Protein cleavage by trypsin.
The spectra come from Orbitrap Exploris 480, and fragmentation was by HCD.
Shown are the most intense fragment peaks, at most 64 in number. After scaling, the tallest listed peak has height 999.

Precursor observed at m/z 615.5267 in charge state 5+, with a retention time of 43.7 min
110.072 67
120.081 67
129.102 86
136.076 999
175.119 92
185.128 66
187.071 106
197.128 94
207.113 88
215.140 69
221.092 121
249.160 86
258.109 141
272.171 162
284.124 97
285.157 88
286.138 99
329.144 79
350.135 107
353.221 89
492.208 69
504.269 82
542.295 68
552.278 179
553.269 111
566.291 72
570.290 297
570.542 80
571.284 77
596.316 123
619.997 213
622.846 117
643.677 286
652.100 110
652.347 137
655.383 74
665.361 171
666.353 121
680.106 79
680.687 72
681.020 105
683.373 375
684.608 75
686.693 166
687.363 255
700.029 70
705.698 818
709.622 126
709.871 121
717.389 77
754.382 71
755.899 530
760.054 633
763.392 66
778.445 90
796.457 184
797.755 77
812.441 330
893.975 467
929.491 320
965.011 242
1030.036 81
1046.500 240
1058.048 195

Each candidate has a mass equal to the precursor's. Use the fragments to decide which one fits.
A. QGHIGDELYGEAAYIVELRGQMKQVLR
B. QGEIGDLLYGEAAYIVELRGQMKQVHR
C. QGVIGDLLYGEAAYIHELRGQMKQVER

C

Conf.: firm
Fragment assignments: 110.072 [immonium H], 136.076 [immonium Y], 175.119 [y1], 187.071 [int(GE)], 221.092 [int(YG)], 258.109 [int(GEA)], 285.157 [b3], 286.138 [int(IGD)], 329.144 [int(GEAA)], 350.135 [int(YGE)], 504.269 [y12³⁺], 542.295 [a6], 552.278 [b6-H2O], 570.290 [b6], 596.316 [y14³⁺], 619.997 [y15³⁺], 622.846 [y10²⁺], 643.677 [y16³⁺], 665.361 [b7-H2O], 666.353 [b7-NH3], 683.373 [b7], 686.693 [y17³⁺], 705.698 [y18³⁺], 755.899 [y12²⁺], 760.054 [y19³⁺], 778.445 [b8-H2O], 796.457 [b8], 812.441 [y13²⁺], 893.975 [y14²⁺], 929.491 [y15²⁺], 965.011 [y16²⁺], 1058.048 [y18²⁺]